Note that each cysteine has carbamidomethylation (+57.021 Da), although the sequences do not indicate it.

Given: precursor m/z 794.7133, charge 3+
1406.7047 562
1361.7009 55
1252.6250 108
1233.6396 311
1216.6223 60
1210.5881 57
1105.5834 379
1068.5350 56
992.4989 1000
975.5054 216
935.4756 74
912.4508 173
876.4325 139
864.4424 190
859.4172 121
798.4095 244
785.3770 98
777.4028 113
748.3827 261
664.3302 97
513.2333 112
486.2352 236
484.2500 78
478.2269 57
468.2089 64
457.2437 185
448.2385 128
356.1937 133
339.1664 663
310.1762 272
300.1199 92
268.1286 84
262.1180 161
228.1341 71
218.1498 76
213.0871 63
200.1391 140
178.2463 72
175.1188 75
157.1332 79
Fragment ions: 157.1332: a2; 200.1391: y2-H2O; 218.1498: y2; 339.1664: b4-NH3; 356.1937: b4; 448.2385: y4; 468.2089: b5-NH3; 748.3827: y7; 785.3770: b8; 859.4172: y8-NH3; 876.4325: y8; 975.5054: y9
Possible sequences:
* AINGESNVVECSFVQSNVTEAK - 0.90
Modifications: only the fixed ones | Formula: C99H160N28O38S | Matched intensity: 30% | From protein: Malate dehydrogenase (g.17591, A0A1B6F1E5) | Residues: 269-290 | Order not shown by the fragments: A1-G4, E5-V8, V9-F13, S16-V18, T19-E20, A21-K22
Probable co-eluting peptide: NLQQIGASLSVTSDR (2+, m/z 794.92): 175.1188: y1; 228.1341: b2; 478.2269: y4; 484.2500: b4; 777.4028: y7; 864.4424: y8; 935.4756: y9; 992.4989: y10; 1105.5834: y11; 1233.6396: y12; 1361.7009: y13

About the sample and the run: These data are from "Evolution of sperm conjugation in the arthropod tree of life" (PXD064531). Experimental condition: organism: Cuerna striata; material: spermatostyles (pooled from several males); extract: SDS-PAGE gel slice, in-gel tryptic digest; fraction: gel slice 3. The digest was prepared with trypsin. Instrument of acquisition: Orbitrap Fusion Lumos.